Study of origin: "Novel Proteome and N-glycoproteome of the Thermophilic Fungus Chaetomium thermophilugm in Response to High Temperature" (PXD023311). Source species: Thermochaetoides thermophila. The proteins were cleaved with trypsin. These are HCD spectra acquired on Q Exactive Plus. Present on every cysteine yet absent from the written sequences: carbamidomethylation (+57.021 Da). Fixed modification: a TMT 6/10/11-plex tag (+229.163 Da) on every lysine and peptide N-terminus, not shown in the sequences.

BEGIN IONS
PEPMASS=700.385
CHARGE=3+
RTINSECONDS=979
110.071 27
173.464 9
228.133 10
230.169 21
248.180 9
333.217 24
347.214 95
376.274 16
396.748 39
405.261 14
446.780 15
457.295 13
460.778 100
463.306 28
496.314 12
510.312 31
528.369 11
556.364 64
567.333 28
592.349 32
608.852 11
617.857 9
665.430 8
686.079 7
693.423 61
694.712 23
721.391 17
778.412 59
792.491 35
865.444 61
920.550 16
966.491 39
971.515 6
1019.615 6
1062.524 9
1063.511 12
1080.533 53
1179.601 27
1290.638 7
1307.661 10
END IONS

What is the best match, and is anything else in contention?
INVHVQVNTSGEESK
Est. probability: 99%

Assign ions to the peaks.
{"110.07": "immonium H", "228.13": "int VQ", "230.17": "intact tag", "347.21": "b4²⁺", "376.27": "y1", "396.75": "b5²⁺", "457.30": "b2", "460.78": "b6²⁺", "463.31": "y2", "510.31": "b7²⁺", "528.37": "a3", "556.36": "b3", "567.33": "b8²⁺", "592.35": "y3", "608.85": "b9-H2O²⁺", "617.86": "b9²⁺", "665.43": "a4", "693.42": "b4", "694.71": "precursor-NH3³⁺", "721.39": "y4", "778.41": "y5", "792.49": "b5", "865.44": "y6", "920.55": "b6", "966.49": "y7", "1019.62": "b7", "1062.52": "y8-H2O", "1063.51": "y8-NH3", "1080.53": "y8", "1179.60": "y9", "1290.64": "y10-NH3", "1307.66": "y10"}

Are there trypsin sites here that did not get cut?
It has none.

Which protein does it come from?
Pyridoxal phosphate homeostasis protein (CTHT_0007390, G0RYP2, Chaetomium thermophilum), residues 138 to 152.

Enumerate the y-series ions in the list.
y1, y2, y3, y4, y5, y6, y7, y8, y9 and y10.

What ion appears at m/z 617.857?
The m/z 617.857 peak is b9²⁺, meaning the first 9 residues (INVHVQVNT), charge 2+.